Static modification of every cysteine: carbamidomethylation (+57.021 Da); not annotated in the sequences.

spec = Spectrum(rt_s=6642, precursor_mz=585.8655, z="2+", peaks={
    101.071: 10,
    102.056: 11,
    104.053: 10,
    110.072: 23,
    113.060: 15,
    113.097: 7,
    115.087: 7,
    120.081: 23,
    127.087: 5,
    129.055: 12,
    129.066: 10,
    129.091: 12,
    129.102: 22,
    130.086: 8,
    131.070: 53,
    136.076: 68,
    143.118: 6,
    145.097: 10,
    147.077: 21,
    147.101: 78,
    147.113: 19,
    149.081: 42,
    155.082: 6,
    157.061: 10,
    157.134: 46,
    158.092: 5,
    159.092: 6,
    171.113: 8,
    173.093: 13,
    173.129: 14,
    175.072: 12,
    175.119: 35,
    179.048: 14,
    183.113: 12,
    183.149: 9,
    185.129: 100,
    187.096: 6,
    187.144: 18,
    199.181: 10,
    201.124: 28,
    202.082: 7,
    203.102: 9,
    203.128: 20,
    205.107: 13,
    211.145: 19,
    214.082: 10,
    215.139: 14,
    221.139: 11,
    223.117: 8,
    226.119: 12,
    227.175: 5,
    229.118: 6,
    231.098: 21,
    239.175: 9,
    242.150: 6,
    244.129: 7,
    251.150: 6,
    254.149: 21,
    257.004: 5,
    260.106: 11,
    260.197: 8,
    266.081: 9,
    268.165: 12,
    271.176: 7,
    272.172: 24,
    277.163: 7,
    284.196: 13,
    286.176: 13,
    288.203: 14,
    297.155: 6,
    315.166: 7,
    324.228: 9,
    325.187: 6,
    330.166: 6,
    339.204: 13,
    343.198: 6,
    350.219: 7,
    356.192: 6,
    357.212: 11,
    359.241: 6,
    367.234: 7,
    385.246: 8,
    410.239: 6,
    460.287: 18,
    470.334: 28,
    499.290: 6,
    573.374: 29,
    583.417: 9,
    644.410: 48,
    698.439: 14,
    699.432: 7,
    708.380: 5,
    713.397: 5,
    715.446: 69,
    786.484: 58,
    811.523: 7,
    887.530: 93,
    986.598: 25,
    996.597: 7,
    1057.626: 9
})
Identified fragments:
a2 157.13
y1-17 158.09
y1 175.12
b2 185.13
int. TAA-18 226.12
int. TAA 244.13
int. ALT-18 268.17
y2-17 271.18
b3 284.20
int. ALT 286.18
y2 288.20
int. TAAA 315.17
int. AVTA 343.20
int. AALT 357.21
y3 359.24
b4-18 367.23
b4 385.25
y4 460.29
y5 573.37
y6 644.41
y7 715.45
y8 786.48
y9 887.53
y10 986.60
y11 1057.63
Interpretation: LAVTAAALTALR (prob. 0.99)
Mods: none
Theoretical neutral mass: 1169.7132 Da
Residues whose order the peaks leave open: none

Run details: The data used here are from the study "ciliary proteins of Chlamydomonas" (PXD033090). The material is from Chlamydomonas reinhardtii. The study asks how different transition zone proteins control the protein composition of cilia in Chlamydomonas reinhardtii. Cilia were isolated from wild type and three transition zone mutants (tctn1, cep290, nphp4) and profiled by label-free proteomics. Sample details: strain: 21gr (CC-1690, mt+); genotype: wild type; material: cilia. Peptides were produced with trypsin as the protease. Spectra from Q Exactive HF, fragmentation method HCD.